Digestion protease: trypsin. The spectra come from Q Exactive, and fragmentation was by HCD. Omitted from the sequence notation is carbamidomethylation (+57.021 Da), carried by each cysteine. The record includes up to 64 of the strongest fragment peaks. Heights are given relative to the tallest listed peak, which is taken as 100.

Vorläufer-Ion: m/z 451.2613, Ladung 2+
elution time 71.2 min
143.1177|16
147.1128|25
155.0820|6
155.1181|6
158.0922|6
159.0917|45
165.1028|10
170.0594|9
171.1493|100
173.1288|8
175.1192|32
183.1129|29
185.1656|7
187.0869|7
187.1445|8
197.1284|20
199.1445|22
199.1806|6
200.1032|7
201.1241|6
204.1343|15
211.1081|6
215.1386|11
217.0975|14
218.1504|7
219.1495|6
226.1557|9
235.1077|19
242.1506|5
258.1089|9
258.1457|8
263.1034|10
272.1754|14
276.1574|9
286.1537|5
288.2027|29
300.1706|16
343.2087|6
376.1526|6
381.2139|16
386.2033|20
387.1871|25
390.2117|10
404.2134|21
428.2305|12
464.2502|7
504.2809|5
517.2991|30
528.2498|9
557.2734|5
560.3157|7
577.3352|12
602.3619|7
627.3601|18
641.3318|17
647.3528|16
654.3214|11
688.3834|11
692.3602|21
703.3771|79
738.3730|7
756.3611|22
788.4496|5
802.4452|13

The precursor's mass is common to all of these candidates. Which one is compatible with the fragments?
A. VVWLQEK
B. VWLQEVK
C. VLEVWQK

(A)

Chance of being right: 0.99
Peak labels: 147.1128 = y1; 276.1574 = y2; 404.2134 = y3; 517.2991 = y4; 703.3771 = y5; 802.4452 = y6; 199.1445 = b2; 258.1457 = y2-H2O; 386.2033 = y3-H2O; 387.1871 = y3-NH3; 171.1493 = a2; 242.1506 = LQ internal; 258.1089 = QE internal; 272.1754 = WL-CO internal; 286.1537 = VW internal; 300.1706 = WL internal; 428.2305 = WLQ internal; 557.2734 = WLQE internal; 159.0917 = Imm-W